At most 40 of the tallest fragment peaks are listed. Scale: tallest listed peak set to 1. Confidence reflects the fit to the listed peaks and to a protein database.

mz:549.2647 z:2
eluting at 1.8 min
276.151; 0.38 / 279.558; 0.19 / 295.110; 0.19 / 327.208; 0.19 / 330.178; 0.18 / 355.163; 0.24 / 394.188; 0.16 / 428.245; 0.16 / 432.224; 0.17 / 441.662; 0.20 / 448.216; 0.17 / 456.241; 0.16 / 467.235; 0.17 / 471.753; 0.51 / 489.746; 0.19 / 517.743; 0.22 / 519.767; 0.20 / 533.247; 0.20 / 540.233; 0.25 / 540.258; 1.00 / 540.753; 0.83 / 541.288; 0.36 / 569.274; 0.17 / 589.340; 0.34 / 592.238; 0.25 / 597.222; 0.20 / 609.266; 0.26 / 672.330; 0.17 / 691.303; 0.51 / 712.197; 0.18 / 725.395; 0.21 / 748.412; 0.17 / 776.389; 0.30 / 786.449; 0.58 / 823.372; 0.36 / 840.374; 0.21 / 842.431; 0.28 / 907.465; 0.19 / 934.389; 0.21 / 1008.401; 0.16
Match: QEDHVVNEK
Certainty: very likely, 90%
Modified residues: none
Formula: C45H72N14O18
Error: -0.0 ppm
Matched intensity: 33%
Cleavages seen: 3 of 8
Neutral mass: 1096.515 Da
Residues whose order the peaks leave open: Q1-D3, H4-V5, V6-N7, E8-K9
Assignments: 276.151 (y2) | 540.258 (prec-H2O^2) | 540.753 (prec-NH3^2) | 592.238 (b5-NH3) | 609.266 (b5) | 691.303 (b6-NH3) | 725.395 (y6) | 934.389 (b8-NH3)

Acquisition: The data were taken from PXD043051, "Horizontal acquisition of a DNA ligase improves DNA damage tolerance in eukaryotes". The sample was taken from Adineta vaga. The digesting enzyme was trypsin. Acquisition was done on timsTOF Pro.